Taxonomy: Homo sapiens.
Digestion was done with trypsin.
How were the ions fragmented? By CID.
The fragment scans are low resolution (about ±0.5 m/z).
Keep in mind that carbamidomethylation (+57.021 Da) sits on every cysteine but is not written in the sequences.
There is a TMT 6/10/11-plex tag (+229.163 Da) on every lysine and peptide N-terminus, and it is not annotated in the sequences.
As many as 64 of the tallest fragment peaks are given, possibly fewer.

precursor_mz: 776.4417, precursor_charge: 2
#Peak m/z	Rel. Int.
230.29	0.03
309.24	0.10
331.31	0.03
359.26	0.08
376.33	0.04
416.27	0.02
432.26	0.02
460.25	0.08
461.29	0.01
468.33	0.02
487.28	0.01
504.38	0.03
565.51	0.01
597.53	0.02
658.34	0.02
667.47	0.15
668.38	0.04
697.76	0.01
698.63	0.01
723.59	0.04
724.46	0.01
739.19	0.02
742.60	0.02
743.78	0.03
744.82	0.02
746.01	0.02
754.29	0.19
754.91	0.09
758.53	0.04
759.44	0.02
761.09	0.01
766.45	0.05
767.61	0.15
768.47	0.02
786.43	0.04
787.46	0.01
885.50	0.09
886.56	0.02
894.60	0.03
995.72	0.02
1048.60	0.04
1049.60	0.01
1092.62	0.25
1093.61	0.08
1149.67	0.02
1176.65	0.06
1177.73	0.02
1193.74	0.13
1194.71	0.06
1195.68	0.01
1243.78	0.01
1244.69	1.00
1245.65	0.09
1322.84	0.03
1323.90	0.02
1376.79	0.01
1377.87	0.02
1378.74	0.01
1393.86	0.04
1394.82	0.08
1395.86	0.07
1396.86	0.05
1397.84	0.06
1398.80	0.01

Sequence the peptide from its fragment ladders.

Precursor m/z 776.4417 at 2+ works out to 1550.869 Da neutral mass.

y fragments, read from the C-terminus, starting with one water and one proton (19.018):
y1 376.33: +357.31 = K(+229.16)
y2 504.38: +128.05 = Q
y3 667.47: +163.09 = Y
y4 766.45: +98.98 = V
y5 894.60: +128.15 = Q
y7 1092.62: +198.02 = tentatively P + T, or V + V, order unknown
y8 1193.74: +101.12 = T
End of the y ladder to MH+: 358.14 = E with the terminal +229.16

Stepping through the b ions from the N-terminus, beginning from a proton (1.007):
b1 359.26: +358.25 = E with the terminal +229.16
b2 460.25: +100.99 = T
b4 658.34: +198.09 = tentatively P + T, or V + V, order unknown
b5 786.43: +128.09 = Q
b6 885.50: +99.07 = V
b7 1048.60: +163.10 = Y
Whole peptide (MH+, less water) minus the last b ion: 485.27 = tentatively K(+229.16) + Q, order unknown

Putting the steps together: ET[198.09 Da]QVYQK. This is not a full sequence.

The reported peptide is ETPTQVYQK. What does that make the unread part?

PT weighs 198.100, for the gap of 198.09.
Calculated mass 1550.871 Da; observed 1550.869 Da.

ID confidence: 99%
Ions assigned: a1+ (331.31) | b1+ (359.26) | y1+ (376.33) | a2+ (432.26) | b2+ (460.25) | b2+ isotope (461.29) | y2+ (504.38) | b4+ (658.34) | y3+ (667.47) | y3+ isotope (668.38) | a5+ (758.53) | y4+ (766.45) | parent-H2O++ (767.61) | b5+ (786.43) | b5+ isotope (787.46) | b6+ (885.50) | b6+ isotope (886.56) | y5+ (894.60) | b7+ (1048.60) | b7+ isotope (1049.60) | y7+ (1092.62) | y7+ isotope (1093.61) | y8+ (1193.74) | y8+ isotope (1194.71)